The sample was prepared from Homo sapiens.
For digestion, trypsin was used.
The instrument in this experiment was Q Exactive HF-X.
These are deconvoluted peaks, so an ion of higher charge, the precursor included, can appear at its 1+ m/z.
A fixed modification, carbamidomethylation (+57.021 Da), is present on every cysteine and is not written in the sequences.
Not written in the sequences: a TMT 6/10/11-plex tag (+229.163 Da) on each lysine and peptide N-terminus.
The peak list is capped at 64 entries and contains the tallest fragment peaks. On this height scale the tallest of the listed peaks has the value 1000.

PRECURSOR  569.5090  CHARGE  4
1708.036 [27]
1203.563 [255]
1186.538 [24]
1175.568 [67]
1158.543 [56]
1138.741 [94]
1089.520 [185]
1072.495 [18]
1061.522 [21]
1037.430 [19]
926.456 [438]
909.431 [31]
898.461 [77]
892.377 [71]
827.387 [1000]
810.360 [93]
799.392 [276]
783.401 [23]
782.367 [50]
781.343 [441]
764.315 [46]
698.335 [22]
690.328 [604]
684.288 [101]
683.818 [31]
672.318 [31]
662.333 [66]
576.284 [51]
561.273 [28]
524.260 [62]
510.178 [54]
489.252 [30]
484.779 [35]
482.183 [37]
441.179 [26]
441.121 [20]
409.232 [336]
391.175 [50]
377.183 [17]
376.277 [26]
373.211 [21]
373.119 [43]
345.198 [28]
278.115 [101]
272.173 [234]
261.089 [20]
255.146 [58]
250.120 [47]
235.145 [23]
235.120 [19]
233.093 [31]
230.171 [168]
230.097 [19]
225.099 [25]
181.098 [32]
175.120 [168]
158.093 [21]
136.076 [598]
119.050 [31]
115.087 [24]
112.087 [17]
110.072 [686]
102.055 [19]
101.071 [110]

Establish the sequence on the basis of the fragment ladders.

The uncharged mass of the precursor at m/z 569.5090 (4+) is 2274.007 Da.

With water plus a proton (19.018) as the starting point, the y ladder from the C-terminus reads:
y1 175.120: +156.102 = R
y2 272.173: +97.053 = P
y3 409.232: +137.059 = H
y4 524.260: +115.028 = D
y5 684.288: +160.028 = C(+57.02)
y6 781.343: +97.055 = P
Step from the final y ion to the whole peptide (MH+): 1493.67 = unidentified residues

b ladder as read from the N-terminus, with a proton (1.007) as the base:
b1 345.198: +344.191 = D with the terminal +229.16
b3 489.252: +144.054 = a gap that could be G + S
b4 576.284: +87.032 = S
b5 690.328: +114.044 = N
b6 827.387: +137.059 = H
b7 926.456: +99.069 = V
b8 1089.520: +163.064 = Y
b9 1203.563: +114.043 = N

Across the two ladders, b 1203.563 to the complement of y 781.343: 291.12 = a gap that could be Q + Y

Combined: D<gap 144.054>SNHVYN<gap 291.12>PCDHPR. These steps give only the mass of each gap.

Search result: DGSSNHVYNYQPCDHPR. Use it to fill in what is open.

144.054: GS, 144.053 by calculation
291.12: YQ, 291.122 by calculation
Whole peptide: calculated 2274.008 Da, measured 2274.007.

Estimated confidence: 0.99
Ion assignments: 175.120 y1; 272.173 y2; 409.232 y3; 524.260 y4; 684.288 y5; 781.343 y6; 391.175 y6(2+); 345.198 b1; 489.252 b3; 576.284 b4; 690.328 b5; 827.387 b6; 926.456 b7; 1089.520 b8; 1203.563 b9; 683.818 b10(2+); 158.093 y1-NH3; 255.146 y2-NH3; 764.315 y6-NH3; 892.377 y7-NH3; 672.318 b5-H2O; 810.360 b6-NH3; 909.431 b7-NH3; 1072.495 b8-NH3; 1186.538 b9-NH3; 662.333 a5; 799.392 a6; 898.461 a7; 1061.522 a8; 1175.568 a9; 235.120 HP internal; 250.120 YN-CO internal; 278.115 YN internal; 373.119 PCD internal; 377.183 VYN internal; 441.179 YNY internal; 510.178 PCDH internal; 101.071 Imm-Q; 110.072 Imm-H; 112.087 Imm-R-NH3; 136.076 Imm-Y; 230.171 cleaved tag